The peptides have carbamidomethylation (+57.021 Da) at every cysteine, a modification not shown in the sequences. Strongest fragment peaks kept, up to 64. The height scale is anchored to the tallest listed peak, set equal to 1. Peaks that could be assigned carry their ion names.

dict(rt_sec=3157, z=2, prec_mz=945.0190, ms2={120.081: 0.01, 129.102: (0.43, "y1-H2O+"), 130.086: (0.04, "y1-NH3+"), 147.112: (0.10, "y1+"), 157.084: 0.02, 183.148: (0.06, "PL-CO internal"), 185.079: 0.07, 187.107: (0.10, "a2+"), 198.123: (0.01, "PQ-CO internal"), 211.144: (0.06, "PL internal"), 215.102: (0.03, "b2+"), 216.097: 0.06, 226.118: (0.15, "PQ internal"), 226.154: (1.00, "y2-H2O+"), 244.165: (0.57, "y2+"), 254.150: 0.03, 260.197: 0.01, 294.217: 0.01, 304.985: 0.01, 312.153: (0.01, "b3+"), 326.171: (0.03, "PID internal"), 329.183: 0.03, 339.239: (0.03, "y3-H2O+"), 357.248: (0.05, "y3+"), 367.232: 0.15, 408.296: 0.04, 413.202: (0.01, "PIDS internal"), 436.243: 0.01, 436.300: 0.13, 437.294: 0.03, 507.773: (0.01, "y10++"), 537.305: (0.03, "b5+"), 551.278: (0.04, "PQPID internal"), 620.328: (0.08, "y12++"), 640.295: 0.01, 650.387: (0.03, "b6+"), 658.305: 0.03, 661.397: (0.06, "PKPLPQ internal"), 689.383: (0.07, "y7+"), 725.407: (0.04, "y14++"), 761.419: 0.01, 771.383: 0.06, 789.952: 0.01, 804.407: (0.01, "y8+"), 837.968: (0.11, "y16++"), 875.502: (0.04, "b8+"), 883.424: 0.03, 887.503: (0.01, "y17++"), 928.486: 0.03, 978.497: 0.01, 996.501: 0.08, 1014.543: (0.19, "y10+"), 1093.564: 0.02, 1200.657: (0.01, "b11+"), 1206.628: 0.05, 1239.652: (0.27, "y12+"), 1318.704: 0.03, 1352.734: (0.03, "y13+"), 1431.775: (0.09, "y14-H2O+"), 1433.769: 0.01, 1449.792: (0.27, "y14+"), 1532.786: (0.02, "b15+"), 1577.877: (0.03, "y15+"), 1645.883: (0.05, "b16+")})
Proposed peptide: DVPKPLPQPIDSSSALPK (99%)
Formula: C85H141N21O27
Precursor mass error: -3.8 ppm
Matched intensity: 81%
From protein: Caprin-2 (Caprin2, Q05A80)
Protein positions: 502-519
Species: Mus musculus
Observed mass: 1888.023 Da
Order not shown by the fragments: P7-Q8, P9-I10, S12-A15

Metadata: The analysed material came from Mus musculus. The sample: material: male germ cells; fraction: fraction 3. The protease here was trypsin. Spectra were recorded on Q Exactive HF using HCD fragmentation.